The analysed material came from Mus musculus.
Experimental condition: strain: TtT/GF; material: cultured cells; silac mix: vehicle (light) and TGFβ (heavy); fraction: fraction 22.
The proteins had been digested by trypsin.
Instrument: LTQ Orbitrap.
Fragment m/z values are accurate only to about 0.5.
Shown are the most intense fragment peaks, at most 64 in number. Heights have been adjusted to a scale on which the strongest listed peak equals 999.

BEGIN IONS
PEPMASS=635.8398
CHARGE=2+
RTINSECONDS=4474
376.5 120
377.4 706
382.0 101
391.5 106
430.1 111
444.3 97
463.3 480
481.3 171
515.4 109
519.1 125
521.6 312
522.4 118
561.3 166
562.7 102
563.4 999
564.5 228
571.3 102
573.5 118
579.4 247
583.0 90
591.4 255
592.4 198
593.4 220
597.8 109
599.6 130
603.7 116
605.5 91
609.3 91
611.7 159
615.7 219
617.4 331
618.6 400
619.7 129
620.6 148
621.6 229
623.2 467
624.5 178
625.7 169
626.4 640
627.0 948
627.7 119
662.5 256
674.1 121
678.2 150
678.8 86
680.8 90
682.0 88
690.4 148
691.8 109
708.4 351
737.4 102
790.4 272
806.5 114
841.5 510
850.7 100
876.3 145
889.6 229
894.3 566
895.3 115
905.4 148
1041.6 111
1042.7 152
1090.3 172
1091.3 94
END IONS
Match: FSM(ox)VQVWPVR(+6)
Confidence: very strong
Elemental formula: C53[13C]6H89N15O14S
Precursor mass error: +1.2 ppm
Intensity explained: 35%
Bonds covered: 6 of 9
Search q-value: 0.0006
Source protein: V-type proton ATPase catalytic subunit A (Atp6v1a, P50516)
Position in protein: 203-212
Observed mass: 1269.665 Da
Order not shown by the fragments: F1-S2, P8-R10
Fragment assignments: y3 = 377.4 | b4-H2O = 463.3 | b4 = 481.3 | y8(2+) = 519.1 | y4 = 563.4 | y4 iso1 = 564.5 | b5 = 609.3 | prec-H2O(2+) = 627.0 | y5 = 662.5 | b6-H2O = 690.4 | b6 = 708.4 | y6 = 790.4 | y7 = 889.6